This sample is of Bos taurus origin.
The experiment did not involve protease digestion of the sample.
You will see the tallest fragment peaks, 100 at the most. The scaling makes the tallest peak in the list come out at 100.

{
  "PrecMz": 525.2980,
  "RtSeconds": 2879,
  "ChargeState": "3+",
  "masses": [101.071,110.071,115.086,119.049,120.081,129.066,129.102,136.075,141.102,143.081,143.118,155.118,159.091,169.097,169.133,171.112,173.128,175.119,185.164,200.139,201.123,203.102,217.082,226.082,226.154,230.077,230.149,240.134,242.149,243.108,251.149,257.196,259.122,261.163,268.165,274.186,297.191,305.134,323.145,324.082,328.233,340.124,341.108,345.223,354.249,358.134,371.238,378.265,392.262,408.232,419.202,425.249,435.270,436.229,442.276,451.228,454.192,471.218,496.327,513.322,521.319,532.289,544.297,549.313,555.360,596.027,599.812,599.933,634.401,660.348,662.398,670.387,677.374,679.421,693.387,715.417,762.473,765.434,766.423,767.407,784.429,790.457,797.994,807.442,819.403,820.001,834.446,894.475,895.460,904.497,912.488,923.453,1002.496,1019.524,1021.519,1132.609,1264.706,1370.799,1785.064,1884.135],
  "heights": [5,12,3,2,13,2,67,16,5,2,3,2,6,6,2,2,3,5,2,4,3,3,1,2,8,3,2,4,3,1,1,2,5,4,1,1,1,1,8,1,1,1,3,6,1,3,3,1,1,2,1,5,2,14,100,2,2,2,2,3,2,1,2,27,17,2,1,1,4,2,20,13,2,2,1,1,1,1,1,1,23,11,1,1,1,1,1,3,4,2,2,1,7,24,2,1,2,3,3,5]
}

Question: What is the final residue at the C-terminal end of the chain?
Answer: Arginine [R].

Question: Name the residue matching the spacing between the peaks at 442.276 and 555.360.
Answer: The distance between the peaks is 113.084, which fits the residue mass of leucine or isoleucine (L/I), 113.084.

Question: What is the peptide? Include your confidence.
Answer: ANHLLLQNDLPAVR
Confidence in the match: 99%

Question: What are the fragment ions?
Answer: y1 at 175.12 | y2 at 274.19 | y3 at 345.22 | y4 at 442.28 | y5 at 555.36 | y6 at 670.39 | y7 at 784.43 | y8 at 912.49 | b3 at 323.15 | b4 at 436.23 | b5 at 549.31 | b6 at 662.40 | b7 at 790.46 | b8 at 904.50 | b9 at 1019.52 | b10 at 1132.61 | y4-NH3 at 425.25 | y7-H2O at 766.42 | y7-NH3 at 767.41 | y8-H2O at 894.48 | y8-NH3 at 895.46 | y12-H2O at 1370.80 | b3-H2O at 305.13 | b4-NH3 at 419.20 | b5-NH3 at 532.29 | b9-NH3 at 1002.50 | a4 at 408.23 | a5 at 521.32 | a6 at 634.40 | int PA-CO at 141.10 | int AV-CO at 143.12 | int PA at 169.10 | int AV at 171.11 | int ND at 230.08 | int LQ at 242.15 | int QN at 243.11 | int HL at 251.15 | int PAV at 268.17 | int QND at 358.13 | int LQND at 471.22 | immonium Q at 101.07 | immonium H at 110.07

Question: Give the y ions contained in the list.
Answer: y1, y2, y3, y4, y5, y6, y7 and y8.

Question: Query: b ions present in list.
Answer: b3, b4, b5, b6, b7, b8, b9 and b10.